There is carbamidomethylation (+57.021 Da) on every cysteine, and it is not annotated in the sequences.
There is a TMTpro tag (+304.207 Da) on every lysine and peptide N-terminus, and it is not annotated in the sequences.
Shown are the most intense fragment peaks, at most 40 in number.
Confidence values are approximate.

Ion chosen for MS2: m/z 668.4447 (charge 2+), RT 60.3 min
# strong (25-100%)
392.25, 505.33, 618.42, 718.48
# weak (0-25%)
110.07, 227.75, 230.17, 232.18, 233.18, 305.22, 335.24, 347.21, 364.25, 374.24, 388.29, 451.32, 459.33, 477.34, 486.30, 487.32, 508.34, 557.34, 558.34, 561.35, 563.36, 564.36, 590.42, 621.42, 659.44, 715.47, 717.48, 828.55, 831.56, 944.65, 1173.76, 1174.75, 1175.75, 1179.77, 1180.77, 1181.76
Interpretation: SLIPLGK - fairly high
Elemental formula: C50[13C]14H112N10[15N]4O15
Calculated monoisotopic mass: 1334.8783 Da
Precursor error: -2.6 ppm
Stretches of unproven order: none
Peak annotations: y4 = 718.48; b2 = 505.33; b3 = 618.42; b1 = 392.25; y2 = 508.34; a3 = 590.42; a2 = 477.34; y5 = 831.56; whole tag = 305.22; y1 = 451.32; b2-H2O = 487.32; y3 = 621.42; b5 = 828.55; a1 = 364.25; parent-H2O(2+) = 659.44; y6 = 944.65; b4 = 715.47

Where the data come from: Biological source: Homo sapiens. Recorded for this sample: material: cells. Enzyme: trypsin. Which fragmentation method? HCD.